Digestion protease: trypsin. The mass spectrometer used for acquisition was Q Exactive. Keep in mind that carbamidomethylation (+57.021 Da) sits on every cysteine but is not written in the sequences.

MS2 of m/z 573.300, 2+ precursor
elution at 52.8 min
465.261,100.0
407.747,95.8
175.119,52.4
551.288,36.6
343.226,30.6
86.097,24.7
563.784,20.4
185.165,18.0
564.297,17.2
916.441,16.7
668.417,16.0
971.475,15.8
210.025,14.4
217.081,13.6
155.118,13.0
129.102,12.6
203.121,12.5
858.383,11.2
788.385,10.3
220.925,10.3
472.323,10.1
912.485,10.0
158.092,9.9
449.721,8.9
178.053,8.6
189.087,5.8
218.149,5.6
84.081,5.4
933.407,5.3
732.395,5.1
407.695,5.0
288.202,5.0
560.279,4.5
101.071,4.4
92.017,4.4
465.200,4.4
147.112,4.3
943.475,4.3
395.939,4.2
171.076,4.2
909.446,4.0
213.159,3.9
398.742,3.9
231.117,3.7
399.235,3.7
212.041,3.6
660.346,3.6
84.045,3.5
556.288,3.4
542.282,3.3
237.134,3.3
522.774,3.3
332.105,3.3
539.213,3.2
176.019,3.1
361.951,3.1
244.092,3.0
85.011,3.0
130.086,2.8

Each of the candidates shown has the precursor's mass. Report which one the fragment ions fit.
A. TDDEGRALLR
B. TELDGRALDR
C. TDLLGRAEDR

The answer is TDDEGRALLR, option A.

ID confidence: 99%
Marked peaks:
Imm-E-H2O: 84.05
Imm-L/I: 86.10
y1-NH3: 158.09
y1: 175.12
a2: 189.09
b2: 217.08
y2: 288.20
b3: 332.11
y6++: 343.23
y7-H2O++: 398.74
y7-NH3++: 399.24
y7++: 407.75
y8++: 465.26
y4: 472.32
y9++: 522.77
precursor-H2O++: 564.30
y6-NH3: 668.42
y8-NH3: 912.49
b9: 971.48